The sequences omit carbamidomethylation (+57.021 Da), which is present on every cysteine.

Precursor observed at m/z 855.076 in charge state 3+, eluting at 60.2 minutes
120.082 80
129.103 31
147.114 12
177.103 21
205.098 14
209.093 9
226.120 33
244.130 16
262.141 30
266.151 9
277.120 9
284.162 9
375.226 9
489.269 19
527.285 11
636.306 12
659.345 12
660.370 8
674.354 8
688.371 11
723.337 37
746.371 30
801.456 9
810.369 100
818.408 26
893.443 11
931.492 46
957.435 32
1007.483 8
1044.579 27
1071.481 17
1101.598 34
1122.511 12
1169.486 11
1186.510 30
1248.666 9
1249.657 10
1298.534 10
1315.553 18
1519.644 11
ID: DKPSVFSGLLGFEDNFSSM(ox)NLDK
Posterior probability: 99%
Modified residues: oxidation on M19 | Elemental formula: C113H171N27O39S | Explained intensity: 93% | Bonds covered: 18 of 22 | From protein: Inositol polyphosphate 5-phosphatase OCRL (OCRL, Q01968) | Measured neutral mass: 2562.206 Da | Order not fixed by the main ion series: D1-K2, P3-V5, S7-G8
Peak identities:
120.082 80 F immonium
129.103 31 y(1)-H2O
147.114 12 y(1)
177.103 21 internal-GF-CO
205.098 14 internal-GF
209.093 9 unknown
226.120 33 b(2)-H2O
244.130 16 b(2)
262.141 30 y(2)
266.151 9 internal-PSV-H2O
277.120 9 internal-FE
284.162 9 internal-PSV
375.226 9 y(3)
489.269 19 y(4)
527.285 11 b(5)
636.306 12 y(5)
659.345 12 unknown
660.370 8 unknown
674.354 8 b(6)
688.371 11 unknown
723.337 37 y(6)
746.371 30 y(7)-CH4SO
801.456 9 unknown
810.369 100 y(7)
818.408 26 b(8)
893.443 11 y(8)-CH4SO
931.492 46 b(9)
957.435 32 y(8)
1007.483 8 y(9)-CH4SO
1044.579 27 b(10)
1071.481 17 y(9)
1101.598 34 b(11)
1122.511 12 y(10)-CH4SO
1169.486 11 y(10)-NH3
1186.510 30 y(10)
1248.666 9 b(12)
1249.657 10 unknown
1298.534 10 y(11)-NH3
1315.553 18 y(11)
1519.644 11 y(13)

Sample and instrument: The material is from Homo sapiens. Enzyme: trypsin. Dissociation method: HCD.